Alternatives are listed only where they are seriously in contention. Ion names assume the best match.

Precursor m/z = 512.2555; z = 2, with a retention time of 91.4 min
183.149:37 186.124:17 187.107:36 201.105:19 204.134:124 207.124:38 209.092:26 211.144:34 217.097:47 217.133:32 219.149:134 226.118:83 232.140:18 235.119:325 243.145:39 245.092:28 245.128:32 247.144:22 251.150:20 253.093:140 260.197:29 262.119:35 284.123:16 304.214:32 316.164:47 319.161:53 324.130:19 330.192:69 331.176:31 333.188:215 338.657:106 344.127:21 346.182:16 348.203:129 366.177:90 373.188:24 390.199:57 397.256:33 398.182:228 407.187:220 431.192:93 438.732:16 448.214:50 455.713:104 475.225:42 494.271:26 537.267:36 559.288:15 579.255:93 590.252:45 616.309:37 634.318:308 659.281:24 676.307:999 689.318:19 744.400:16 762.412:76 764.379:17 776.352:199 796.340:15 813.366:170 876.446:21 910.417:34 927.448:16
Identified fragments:
| m/z | ion |
|---|---|
| 232.140 | y2 |
| 333.188 | y3 |
| 448.214 | y4 |
| 579.255 | y5 |
| 676.307 | y6 |
| 338.657 | y6(2+) |
| 813.366 | y7 |
| 407.187 | y7(2+) |
| 910.417 | y8 |
| 455.713 | y8(2+) |
| 211.144 | b2 |
| 348.203 | b3 |
| 316.164 | y3-NH3 |
| 431.192 | y4-NH3 |
| 659.281 | y6-NH3 |
| 796.340 | y7-NH3 |
| 398.182 | y7-H2O(2+) |
| 330.192 | b3-H2O |
| 183.149 | a2 |
| 207.124 | PH-CO internal |
| 235.119 | PH internal |
| 344.127 | PMD internal |
Peptide call: IPHPMDTGR
Confidence in the match: secure, 99%
Next best: none
Formula: C43H70N14O13S; Calculated monoisotopic mass: 1022.4967 Da; Cleavages seen: 7 of 8; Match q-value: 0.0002; From protein: Sulfur oxidation protein SoxZ (soxZ, Q8KDM8); Position in protein: 18-26

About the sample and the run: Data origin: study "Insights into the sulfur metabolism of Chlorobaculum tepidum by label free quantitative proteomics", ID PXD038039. The sample was sourced from Chlorobaculum tepidum TLS. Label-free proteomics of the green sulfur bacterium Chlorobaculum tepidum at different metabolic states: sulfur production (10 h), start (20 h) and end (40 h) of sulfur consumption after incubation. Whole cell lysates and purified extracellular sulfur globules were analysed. The sample: material: whole cell lysate; time: 20 hours post incubation. Digestion was done with trypsin. Fragmentation by HCD.